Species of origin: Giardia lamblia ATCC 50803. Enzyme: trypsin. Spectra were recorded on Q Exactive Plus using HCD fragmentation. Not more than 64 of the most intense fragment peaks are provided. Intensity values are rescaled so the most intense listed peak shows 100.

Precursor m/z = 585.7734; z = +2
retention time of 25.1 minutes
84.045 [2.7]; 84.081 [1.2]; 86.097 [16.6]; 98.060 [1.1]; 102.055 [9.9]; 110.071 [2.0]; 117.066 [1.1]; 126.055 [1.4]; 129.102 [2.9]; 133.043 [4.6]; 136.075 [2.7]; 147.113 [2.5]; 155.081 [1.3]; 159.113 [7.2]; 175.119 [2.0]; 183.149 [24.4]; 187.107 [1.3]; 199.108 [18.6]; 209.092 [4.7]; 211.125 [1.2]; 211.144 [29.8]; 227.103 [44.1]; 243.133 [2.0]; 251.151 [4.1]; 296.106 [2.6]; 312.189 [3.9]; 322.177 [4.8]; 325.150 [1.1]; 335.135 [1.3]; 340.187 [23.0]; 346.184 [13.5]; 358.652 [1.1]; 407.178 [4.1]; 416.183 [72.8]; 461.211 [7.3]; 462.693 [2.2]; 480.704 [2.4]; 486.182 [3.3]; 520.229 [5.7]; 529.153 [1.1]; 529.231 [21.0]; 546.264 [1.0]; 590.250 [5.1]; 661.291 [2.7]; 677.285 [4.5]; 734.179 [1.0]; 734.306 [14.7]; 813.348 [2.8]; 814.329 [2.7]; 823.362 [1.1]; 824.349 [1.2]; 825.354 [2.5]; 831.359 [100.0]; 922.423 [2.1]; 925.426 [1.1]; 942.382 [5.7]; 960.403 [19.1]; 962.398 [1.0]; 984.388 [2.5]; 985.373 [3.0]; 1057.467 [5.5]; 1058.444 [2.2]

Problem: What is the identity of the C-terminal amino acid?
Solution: That is arginine (R).

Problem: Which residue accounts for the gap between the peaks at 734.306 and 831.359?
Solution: The spacing of 97.053 matches proline (P), whose residue mass is 97.053.

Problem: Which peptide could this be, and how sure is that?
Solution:
1. LPEPGSEDNGR (0.99)

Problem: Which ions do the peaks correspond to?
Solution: 84.045 is immonium E-H2O | 86.097 is immonium L/I | 102.055 is immonium E | 155.081 is int. PG | 175.119 is y1+ | 183.149 is a2+ | 199.108 is int. PE-CO | 209.092 is int. PE-H2O | 211.144 is b2+ | 227.103 is int. PE | 312.189 is a3+ | 322.177 is b3-H2O+ | 340.187 is b3+ | 346.184 is y3+ | 358.652 is y7-H2O++ | 407.178 is y8-H2O++ | 416.183 is y8++ | 461.211 is y4+ | 480.704 is y9++ | 486.182 is int. PGSED | 520.229 is y10-H2O++ | 529.231 is y10++ | 590.250 is y5+ | 677.285 is y6+ | 734.306 is y7+ | 813.348 is y8-H2O+ | 814.329 is y8-NH3+ | 831.359 is y8+ | 960.403 is y9+

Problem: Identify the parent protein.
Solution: GTPase activating protein for ARF (GL50803_002834, A8BNW2, Giardia intestinalis), residues 96 to 106.

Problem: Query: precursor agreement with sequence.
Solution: Theory gives m/z 585.7729; the error is then +0.8 ppm.

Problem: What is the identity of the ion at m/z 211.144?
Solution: Peak m/z 211.144 -> b2+: the first 2 residues (LP), charge 1+.